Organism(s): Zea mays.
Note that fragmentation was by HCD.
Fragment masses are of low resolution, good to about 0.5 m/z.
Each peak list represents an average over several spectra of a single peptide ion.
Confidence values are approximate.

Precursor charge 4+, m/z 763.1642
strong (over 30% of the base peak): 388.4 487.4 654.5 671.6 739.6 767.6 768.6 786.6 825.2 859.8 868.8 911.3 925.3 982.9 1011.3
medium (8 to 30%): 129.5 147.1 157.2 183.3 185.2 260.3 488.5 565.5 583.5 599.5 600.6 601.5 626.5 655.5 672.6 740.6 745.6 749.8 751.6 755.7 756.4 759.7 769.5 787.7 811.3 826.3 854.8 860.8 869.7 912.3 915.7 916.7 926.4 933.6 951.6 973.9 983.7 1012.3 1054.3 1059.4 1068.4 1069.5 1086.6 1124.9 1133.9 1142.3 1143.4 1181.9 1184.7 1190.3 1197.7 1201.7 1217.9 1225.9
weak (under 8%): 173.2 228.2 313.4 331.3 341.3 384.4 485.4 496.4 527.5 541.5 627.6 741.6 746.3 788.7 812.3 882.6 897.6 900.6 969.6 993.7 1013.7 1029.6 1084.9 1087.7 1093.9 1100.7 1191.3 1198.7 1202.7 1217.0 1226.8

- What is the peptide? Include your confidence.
  RPIESALPSISRPIMSLDGNEDAIVGALK (confident)

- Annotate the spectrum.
  y(1) 147.1, y(2) 260.3, y(3) 331.3, y(4) 388.4, y(5) 487.4, y(6) 600.6, y(7) 671.6, y(8) 786.6, y(9) 915.7, y(10) 1029.6, y(11) 1086.6, y(12) 1201.7, y(19)++ 993.7, y(21)++ 1093.9, y(22)++ 1142.3, b(4) 496.4, b(5) 583.5, b(7) 767.6, b(7)++ 384.4, b(9) 951.6, b(14)++ 759.7, b(15)++ 825.2, b(16)++ 868.8, b(17)++ 925.3, b(18)++ 982.9, b(19)++ 1011.3, b(20)++ 1068.4, b(22)++ 1190.3, b(23)++ 1225.9, y(3)-H2O 313.4, y(9)-H2O 897.6, y(12)-NH3 1184.7, y(21)-H2O++ 1084.9, b(5)-H2O 565.5, b(9)-H2O 933.6, b(16)-H2O++ 859.8, b(18)-H2O++ 973.9, b(20)-H2O++ 1059.4, a(6) 626.5, a(7) 739.6, b(6) or b(12)++ 654.5, y(5) isotope 488.5, y(6) isotope 601.5, y(7) isotope 672.6, b(7) isotope 768.6, y(8) isotope 787.7, y(9) isotope 916.7, y(11) isotope 1087.7, y(12) isotope 1202.7